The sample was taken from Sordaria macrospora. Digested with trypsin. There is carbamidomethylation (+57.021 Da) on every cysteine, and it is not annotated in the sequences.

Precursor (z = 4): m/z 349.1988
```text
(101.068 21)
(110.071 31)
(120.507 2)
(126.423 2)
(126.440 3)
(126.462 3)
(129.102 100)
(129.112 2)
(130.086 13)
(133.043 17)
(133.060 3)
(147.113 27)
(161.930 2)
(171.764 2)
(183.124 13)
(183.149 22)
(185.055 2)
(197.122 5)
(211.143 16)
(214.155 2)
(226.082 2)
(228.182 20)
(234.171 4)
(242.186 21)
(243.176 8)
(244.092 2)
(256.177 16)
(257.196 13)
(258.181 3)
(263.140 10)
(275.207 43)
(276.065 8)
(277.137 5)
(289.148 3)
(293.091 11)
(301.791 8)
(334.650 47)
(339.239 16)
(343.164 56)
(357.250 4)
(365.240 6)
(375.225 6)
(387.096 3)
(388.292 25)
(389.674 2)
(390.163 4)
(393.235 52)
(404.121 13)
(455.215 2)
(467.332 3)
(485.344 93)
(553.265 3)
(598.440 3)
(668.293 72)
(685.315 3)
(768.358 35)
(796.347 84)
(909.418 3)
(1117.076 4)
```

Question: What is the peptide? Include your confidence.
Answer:
1. RVHCDQLPLKK: near certain

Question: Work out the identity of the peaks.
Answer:
110.07	imm H
129.10	y_1-H2O
129.11	a_1
130.09	y_1-NH3
133.04	imm C(cam)
147.11	y_1
183.15	int. LP-CO
197.12	b_3++
211.14	int. LP
228.18	a_2
242.19	int. LK
243.18	y_4++
244.09	int. DQ
256.18	b_2
257.20	y_2-H2O
258.18	y_2-NH3
275.21	y_2
276.07	int. CD
277.14	b_4++
334.65	b_5++
339.24	int. PLK
365.24	a_3
375.23	b_3-H2O
388.29	y_3
389.67	b_6-H2O++
390.16	b_6-NH3++
393.24	b_3
404.12	int. CDQ
467.33	y_4-H2O
485.34	y_4
553.27	b_4
668.29	b_5
768.36	a_6
796.35	b_6

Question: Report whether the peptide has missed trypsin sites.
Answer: 2, namely after R1 and K10.

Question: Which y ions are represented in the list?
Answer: y1, y2, y3 and y4.